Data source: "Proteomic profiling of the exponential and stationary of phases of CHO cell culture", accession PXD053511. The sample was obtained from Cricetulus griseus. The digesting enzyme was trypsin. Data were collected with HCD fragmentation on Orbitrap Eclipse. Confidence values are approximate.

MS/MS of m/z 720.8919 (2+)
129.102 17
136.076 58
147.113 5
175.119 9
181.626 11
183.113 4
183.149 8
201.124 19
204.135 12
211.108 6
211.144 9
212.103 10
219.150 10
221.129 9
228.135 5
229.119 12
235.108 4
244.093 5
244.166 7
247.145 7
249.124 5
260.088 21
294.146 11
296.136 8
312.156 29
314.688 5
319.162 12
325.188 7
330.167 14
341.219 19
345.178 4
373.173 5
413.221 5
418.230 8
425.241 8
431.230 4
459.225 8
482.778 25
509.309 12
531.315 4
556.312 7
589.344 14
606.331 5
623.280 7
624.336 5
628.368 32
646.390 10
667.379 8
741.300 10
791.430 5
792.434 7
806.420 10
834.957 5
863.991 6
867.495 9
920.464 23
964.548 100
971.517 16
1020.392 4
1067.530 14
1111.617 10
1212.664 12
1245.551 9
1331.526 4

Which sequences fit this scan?
EVTFPSLSAPAPPK
Reliability: 99%

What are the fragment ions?
y1-H2O = 129.102 | y1 = 147.113 | a2 = 201.124 | b2-H2O = 211.108 | int TF-CO = 221.129 | b2 = 229.119 | y2 = 244.166 | int TF = 249.124 | b3-H2O = 312.156 | y7-H2O++ = 325.188 | b3 = 330.167 | y3 = 341.219 | b4-H2O = 459.225 | y10++ = 482.778 | y5 = 509.309 | y11++ = 556.312 | y7 = 667.379 | y9 = 867.495 | y10 = 964.548 | y11 = 1111.617 | y12 = 1212.664
Looks chimeric with: GTHMENAYDFYKPNLSSEYPLVDGK, charge 4, m/z 719.59; its peaks: y2 = 204.135 | b3 = 296.136 | y3 = 319.162 | y4 = 418.230 | y5 = 531.315 | y6 = 628.368 | b7 = 741.300 | y7 = 791.430